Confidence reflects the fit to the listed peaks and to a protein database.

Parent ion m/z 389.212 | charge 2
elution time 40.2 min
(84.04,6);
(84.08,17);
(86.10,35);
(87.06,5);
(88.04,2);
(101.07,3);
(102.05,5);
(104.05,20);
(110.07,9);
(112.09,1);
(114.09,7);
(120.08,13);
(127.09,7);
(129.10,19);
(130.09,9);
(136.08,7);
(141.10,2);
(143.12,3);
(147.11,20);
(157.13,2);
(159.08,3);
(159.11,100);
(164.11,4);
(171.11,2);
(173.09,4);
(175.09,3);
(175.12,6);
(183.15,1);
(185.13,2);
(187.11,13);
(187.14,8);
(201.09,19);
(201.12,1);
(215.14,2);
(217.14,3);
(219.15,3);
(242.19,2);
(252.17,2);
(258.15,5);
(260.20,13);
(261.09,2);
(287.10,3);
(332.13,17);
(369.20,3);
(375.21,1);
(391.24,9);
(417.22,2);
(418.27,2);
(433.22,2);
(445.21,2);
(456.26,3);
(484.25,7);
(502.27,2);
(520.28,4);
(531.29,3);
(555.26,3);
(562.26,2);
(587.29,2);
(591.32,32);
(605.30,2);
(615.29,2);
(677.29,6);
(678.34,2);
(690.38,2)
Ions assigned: 147.11 -> y1, 260.20 -> y2, 391.24 -> y3, 520.28 -> y4, 591.32 -> y5, 187.11 -> b2, 129.10 -> y1-H2O, 130.09 -> y1-NH3, 242.19 -> y2-H2O, 502.27 -> y4-H2O, 159.11 -> a2, 143.12 -> int. VA-CO, 171.11 -> int. VA, 173.09 -> int. AE-CO, 201.09 -> int. AE, 261.09 -> int. EM, 332.13 -> int. AEM, 445.21 -> int. AEML, 84.04 -> Imm-E-H2O, 84.08 -> Imm-K-NH3, 86.10 -> Imm-L/I, 102.05 -> Imm-E, 104.05 -> Imm-M
Ranking:
1. SVAEMLK, 99%
Modified residues: none
Protein's organism: Cupriavidus metallidurans
Measured neutral mass: 776.409 Da
Residues the ladder does not order: S1-V2

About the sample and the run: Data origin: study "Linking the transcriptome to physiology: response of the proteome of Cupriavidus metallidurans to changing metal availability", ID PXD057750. Taxon: Cupriavidus metallidurans CH34. Recorded for this sample: medium: Tris-buffered mineral salt medium with sodium gluconate. Proteins were cut into peptides with trypsin. Setup: Orbitrap Exploris 480, HCD.